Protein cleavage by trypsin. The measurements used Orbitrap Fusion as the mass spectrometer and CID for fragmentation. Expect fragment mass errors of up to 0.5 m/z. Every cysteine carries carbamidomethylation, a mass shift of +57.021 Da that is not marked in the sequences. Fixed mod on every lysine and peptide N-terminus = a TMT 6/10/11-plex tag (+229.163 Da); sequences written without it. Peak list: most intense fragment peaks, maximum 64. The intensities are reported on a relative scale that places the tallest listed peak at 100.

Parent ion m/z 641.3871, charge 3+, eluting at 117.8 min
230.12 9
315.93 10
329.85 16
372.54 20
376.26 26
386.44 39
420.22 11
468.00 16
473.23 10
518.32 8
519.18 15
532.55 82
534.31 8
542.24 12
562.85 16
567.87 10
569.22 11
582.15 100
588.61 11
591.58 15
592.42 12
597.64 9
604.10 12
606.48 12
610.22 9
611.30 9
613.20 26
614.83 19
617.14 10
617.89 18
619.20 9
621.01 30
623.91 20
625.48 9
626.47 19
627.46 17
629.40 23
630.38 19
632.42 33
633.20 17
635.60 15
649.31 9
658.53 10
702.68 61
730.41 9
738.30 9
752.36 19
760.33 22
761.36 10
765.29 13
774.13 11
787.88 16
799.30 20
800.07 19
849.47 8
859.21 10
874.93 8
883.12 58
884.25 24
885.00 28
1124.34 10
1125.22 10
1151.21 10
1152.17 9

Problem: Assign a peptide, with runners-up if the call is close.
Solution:
- KAIYEVLQVASSR - high

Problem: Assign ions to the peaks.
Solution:
b2 2+	329.85
b3 2+	386.44
y4	420.22
b4 2+	468.00
y5	519.18
b5 2+	532.55
b6 2+	582.15
y11 2+	632.42
prec-H2O 3+	635.60
b2	658.53
b8 2+	702.68
b9 2+	752.36
y7	760.33
y7 isotope	761.36
b10 2+	787.88

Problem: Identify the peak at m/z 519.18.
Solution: The ion observed at m/z 519.18 is y5. It represents the last 5 residues (VASSR), charge 1+.

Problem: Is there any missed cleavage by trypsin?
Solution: 1 missed, following K1.

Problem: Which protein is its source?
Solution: DNA (cytosine-5)-methyltransferase 3A (DNMT3A, Q9Y6K1), residues 367 to 379.